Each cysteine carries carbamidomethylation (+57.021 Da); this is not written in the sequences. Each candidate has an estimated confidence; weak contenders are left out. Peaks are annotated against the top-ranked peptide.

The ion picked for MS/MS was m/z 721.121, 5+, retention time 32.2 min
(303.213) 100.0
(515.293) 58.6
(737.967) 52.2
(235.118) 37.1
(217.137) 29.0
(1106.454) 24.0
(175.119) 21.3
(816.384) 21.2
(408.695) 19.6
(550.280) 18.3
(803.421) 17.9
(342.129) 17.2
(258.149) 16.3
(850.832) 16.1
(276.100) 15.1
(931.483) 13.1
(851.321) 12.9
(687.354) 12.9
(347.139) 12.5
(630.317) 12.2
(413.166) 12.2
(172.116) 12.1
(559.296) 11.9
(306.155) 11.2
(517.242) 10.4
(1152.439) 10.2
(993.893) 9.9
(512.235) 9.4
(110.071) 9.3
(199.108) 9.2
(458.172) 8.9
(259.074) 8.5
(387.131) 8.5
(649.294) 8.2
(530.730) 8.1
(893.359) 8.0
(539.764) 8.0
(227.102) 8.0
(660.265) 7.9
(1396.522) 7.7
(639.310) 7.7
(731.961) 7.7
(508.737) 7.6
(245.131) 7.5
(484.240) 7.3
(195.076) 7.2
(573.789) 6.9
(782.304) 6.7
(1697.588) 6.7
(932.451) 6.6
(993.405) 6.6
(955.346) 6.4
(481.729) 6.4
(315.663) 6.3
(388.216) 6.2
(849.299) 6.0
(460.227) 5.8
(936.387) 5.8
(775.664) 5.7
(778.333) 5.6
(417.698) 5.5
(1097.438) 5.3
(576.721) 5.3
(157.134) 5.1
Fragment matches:
y1: 175.12
y2: 303.21
y4: 515.29
y4++: 258.15
y5: 630.32
y5++: 315.66
y7: 816.38
y7++: 408.70
y9++: 530.73
y12++: 660.27
y14++: 782.30
y15++: 850.83
y18++: 993.41
y20++: 1106.45
y20+++: 737.97
y21+++: 775.66
b2: 245.13
b5: 550.28
b8: 803.42
b9: 931.48
b10++: 539.76
b12++: 639.31
y20-H2O++: 1097.44
a2: 217.14
PE-CO internal: 199.11
PE internal: 227.10
PH internal: 235.12
QM[+15.9949] internal: 276.10
PHA internal: 306.16
PED internal: 342.13
M[+15.9949]QA internal: 347.14
PEDA internal: 413.17
PHAPG internal: 460.23
PEDAV internal: 512.24
PHAPGV internal: 559.30
PEDAVH internal: 649.29
imm. H: 110.07
Rank 1: MLPHAPGVQM[+15.9949]QAIPEDAVHEDSGDEDGEDPDKR (0.99)
Modified residues: oxidation on M10 | Molecular formula: C148H229N43O58S2 | Theoretical neutral mass: 3600.5733 Da | Backbone bonds with an ion: 17 of 32 | Source protein: Histone deacetylase 2 (HDAC2, Q92769) | Taxon: Homo sapiens | Observed mass: 3600.569 Da

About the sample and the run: Organism: Homo sapiens. The protease here was trypsin. Fragmentation technique: HCD.